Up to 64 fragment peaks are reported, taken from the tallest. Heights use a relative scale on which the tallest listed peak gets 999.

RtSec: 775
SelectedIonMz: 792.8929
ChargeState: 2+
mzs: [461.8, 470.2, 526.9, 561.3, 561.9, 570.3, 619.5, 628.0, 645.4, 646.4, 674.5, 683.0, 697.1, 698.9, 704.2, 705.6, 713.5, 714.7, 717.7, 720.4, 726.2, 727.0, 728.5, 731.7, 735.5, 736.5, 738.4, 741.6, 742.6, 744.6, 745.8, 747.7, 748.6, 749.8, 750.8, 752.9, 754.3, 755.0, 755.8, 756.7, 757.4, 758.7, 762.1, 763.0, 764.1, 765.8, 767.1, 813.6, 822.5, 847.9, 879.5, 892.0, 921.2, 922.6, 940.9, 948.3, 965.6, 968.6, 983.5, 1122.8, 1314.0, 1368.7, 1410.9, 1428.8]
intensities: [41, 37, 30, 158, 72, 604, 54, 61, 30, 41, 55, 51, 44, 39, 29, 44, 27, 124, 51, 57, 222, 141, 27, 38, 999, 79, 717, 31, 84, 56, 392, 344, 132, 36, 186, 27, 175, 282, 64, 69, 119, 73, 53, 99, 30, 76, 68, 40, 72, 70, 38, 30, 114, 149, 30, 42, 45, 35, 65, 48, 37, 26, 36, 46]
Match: DSKDSLHANTANRR
Probability: 99%
Lower-ranked matches: none
Modifications: none
Formula: C62H105N25O24
Error: -3.3 ppm
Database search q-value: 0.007
Neutral mass: 1583.771 Da
Stretches of unproven order: S2-D4, S5-L6, H7-N9, T10-R14
Assigned peaks: y13^2 735.5, y10^2 570.3, y10-H2O^2 561.3, y8-NH3 922.6, b6 646.4, b9 968.6, y6-H2O 713.5

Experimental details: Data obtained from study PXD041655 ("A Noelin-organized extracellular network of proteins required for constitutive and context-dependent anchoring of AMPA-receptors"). Species in the dataset: Mus musculus and Rattus norvegicus. The peptides result from digestion with trypsin. Fragmentation by CID. MS2 resolution: low (0.5 m/z tolerance).